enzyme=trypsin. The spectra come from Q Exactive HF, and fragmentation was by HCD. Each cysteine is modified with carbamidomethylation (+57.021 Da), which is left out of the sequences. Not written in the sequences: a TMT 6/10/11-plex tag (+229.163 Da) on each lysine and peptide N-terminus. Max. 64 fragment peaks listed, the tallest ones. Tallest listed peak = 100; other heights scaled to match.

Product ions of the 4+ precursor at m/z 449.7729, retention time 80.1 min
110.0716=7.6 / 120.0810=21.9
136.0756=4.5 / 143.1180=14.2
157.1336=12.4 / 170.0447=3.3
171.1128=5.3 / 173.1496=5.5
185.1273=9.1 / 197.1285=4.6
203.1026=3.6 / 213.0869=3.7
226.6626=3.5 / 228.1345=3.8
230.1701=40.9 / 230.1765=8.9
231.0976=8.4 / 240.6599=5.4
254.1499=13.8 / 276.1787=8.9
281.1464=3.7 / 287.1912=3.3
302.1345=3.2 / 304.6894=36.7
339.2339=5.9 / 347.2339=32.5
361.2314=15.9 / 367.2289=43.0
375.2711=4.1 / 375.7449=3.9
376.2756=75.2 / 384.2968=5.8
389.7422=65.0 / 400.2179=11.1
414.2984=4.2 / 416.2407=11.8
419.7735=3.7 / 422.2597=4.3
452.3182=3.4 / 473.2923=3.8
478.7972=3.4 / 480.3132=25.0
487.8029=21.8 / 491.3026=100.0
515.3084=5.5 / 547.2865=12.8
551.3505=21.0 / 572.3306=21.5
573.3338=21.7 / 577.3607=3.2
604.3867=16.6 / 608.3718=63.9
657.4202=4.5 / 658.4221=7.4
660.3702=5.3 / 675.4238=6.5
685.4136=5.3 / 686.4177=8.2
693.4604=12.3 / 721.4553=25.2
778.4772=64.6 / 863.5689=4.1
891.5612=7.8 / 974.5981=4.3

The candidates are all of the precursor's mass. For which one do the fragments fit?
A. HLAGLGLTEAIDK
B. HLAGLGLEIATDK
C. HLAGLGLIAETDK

A = HLAGLGLTEAIDK. Count the b and y ions that match: 16 for A, 14 for B and 14 for C.

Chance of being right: 99%
Fragment matches: 110.0716 imm(H) | 143.1180 GL-CO internal | 157.1336 LA-CO internal | 171.1128 GL internal | 185.1273 LA internal | 203.1026 TE-CO internal | 213.0869 TE-H2O internal | 228.1345 GLG internal | 230.1701 cleaved tag | 231.0976 TE internal | 240.6599 b2++ | 276.1787 b3++ | 302.1345 TEA internal | 304.6894 b4++ | 339.2339 a1 | 361.2314 b5++ | 367.2289 b1 | 376.2756 y1 | 389.7422 b6++ | 452.3182 a2 | 473.2923 y2-H2O | 480.3132 b2 | 487.8029 b8-H2O++ | 491.3026 y2 | 551.3505 b3 | 604.3867 y3 | 608.3718 b4 | 675.4238 y4 | 693.4604 a5 | 721.4553 b5 | 778.4772 b6 | 863.5689 a7 | 891.5612 b7 | 974.5981 b8-H2O